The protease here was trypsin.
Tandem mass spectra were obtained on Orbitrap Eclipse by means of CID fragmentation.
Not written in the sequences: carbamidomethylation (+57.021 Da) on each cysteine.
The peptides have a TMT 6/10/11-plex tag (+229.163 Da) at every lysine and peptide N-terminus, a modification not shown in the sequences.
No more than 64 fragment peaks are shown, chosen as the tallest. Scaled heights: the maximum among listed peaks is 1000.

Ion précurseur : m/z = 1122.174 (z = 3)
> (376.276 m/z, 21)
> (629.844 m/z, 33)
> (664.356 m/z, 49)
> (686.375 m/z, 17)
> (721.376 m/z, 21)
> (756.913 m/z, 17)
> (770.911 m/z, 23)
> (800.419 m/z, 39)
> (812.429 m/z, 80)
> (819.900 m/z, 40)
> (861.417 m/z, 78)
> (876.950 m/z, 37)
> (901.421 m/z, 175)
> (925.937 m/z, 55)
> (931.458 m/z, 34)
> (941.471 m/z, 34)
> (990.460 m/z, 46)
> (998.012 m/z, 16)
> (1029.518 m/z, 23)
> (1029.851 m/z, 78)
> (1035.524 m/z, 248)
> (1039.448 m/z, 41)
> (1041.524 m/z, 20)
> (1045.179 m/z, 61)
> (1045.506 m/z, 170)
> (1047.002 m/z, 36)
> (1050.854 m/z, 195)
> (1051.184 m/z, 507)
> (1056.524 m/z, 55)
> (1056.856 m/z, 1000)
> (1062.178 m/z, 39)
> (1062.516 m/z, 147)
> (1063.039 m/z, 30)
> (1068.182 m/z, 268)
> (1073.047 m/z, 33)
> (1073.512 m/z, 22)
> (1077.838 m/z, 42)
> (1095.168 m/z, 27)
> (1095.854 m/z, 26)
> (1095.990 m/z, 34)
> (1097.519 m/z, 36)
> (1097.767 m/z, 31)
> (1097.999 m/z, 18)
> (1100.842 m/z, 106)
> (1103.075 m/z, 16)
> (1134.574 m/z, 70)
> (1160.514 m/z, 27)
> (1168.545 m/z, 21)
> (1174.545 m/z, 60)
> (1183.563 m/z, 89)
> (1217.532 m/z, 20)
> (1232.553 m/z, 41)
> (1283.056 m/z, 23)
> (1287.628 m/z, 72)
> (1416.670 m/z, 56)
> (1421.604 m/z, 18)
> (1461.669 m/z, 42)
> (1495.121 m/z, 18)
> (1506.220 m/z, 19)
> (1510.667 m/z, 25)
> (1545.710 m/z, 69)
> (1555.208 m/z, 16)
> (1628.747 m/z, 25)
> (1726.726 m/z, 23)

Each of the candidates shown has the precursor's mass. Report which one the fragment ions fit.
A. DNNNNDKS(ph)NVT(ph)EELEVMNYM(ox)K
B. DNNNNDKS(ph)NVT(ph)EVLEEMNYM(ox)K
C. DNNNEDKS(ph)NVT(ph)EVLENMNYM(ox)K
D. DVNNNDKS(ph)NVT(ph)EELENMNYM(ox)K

Candidate D.

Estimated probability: 0.99
Identified fragments: 376.276 y1, 629.844 b7++, 664.356 b8-H3PO4++, 686.375 y3, 721.376 b9-H3PO4++, 770.911 b10-H3PO4++, 800.419 y4, 819.900 b10++, 861.417 b11-H3PO4++, 901.421 b6, 925.937 b12-H3PO4++, 931.458 y5, 990.460 b13-H3PO4++, 1039.448 b13++, 1045.506 y6, 1047.002 b14-H3PO4++, 1095.990 b14++, 1100.842 precursor-CH4SO+++, 1160.514 b15++, 1168.545 b16-H3PO4++, 1174.545 y7, 1183.563 y15-H3PO4++, 1217.532 b16++, 1232.553 y15++, 1283.056 b17++, 1287.628 y8, 1416.670 y9, 1421.604 b19++, 1461.669 y20-H3PO4++, 1495.121 b20++, 1510.667 y20++, 1545.710 y10, 1628.747 y11-H3PO4, 1726.726 y11